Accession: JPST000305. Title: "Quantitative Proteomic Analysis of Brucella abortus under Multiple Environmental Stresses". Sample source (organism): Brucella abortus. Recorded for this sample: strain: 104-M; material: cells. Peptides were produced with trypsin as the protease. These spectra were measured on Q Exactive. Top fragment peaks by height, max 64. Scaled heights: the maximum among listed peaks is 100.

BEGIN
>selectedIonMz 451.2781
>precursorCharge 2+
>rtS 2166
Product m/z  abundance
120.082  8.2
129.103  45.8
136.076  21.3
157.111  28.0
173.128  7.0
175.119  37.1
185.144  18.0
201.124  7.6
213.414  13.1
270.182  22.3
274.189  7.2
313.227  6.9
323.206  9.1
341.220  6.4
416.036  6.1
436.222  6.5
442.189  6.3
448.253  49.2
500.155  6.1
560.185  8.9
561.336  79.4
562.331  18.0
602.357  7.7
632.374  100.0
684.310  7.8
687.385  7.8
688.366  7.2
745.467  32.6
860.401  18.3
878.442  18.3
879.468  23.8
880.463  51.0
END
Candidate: GVIAITTAR, probability 99%
Molecular formula: C39H72N12O12
Calculated monoisotopic mass: 900.5393 Da
Precursor error: +2.6 ppm
Intensity explained: 51%
Backbone bonds with an ion: 4 of 8
Measured neutral mass: 900.542 Da
Fragment matches: a2 (129.103), y1 (175.119), b3 (270.182), a4 (313.227), b4-18 (323.206), b4 (341.220), y4 (448.253), y5 (561.336), y6 (632.374)